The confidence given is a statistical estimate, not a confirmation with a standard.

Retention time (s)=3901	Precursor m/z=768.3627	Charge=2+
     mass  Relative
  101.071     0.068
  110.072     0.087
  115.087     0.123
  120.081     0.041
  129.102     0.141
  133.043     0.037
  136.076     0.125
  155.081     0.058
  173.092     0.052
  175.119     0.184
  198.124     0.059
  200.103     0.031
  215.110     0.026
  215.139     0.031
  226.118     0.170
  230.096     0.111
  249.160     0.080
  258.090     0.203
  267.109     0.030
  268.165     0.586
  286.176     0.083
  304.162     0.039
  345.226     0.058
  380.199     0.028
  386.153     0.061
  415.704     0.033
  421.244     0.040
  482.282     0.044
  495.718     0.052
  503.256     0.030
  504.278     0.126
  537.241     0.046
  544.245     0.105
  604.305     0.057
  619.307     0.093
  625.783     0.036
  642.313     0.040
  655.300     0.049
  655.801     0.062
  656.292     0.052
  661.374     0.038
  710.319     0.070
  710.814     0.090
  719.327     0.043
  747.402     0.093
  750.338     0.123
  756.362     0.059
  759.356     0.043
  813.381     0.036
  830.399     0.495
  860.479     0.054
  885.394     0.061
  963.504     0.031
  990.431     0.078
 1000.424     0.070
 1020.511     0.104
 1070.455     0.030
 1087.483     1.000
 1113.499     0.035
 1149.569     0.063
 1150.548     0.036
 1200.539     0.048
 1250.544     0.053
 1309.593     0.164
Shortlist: {"ATLYPC(+57.02)PETAQER": "99%"}
PTMs: carbamidomethylation on C6 | Calculated mass: 1534.7086 Da | Mass error: +1.5 ppm | Explained intensity: 59% | Bonds covered: 9 of 12 | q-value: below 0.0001 | Protein: V-type proton ATPase subunit a (DPMN_026949, A0A9D4RD15) | Order not shown by the fragments: A1-T2, P7-E8, A10-Q11
Fragment annotation:
101.071  imm. Q
133.043  imm. C(cam)
136.076  imm. Y
155.081  b2-H2O
173.092  b2
175.119  y1
200.103  internal AQ
215.139  internal TL
230.096  internal PC(+57.02)-CO
258.090  internal PC(+57.02)
268.165  b3-H2O
286.176  b3
304.162  y2
415.704  y7++
495.718  y8++
503.256  y4
544.245  y9++
604.305  y5
625.783  y10++
656.292  internal PETAQE
759.356  parent-H2O++
813.381  y7-NH3
830.399  y7
990.431  y8
1070.455  y9-NH3
1087.483  y9
1250.544  y10

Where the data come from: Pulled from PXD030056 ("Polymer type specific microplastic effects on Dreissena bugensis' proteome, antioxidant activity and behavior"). Sample species: Dreissena rostriformis bugensis. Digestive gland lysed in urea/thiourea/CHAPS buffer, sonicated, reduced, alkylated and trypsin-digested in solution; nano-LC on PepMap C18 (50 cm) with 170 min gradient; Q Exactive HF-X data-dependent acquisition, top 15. Experimental condition: material: digestive gland. Proteolysis: trypsin. The mass spectrometer used for acquisition was Q Exactive HF-X.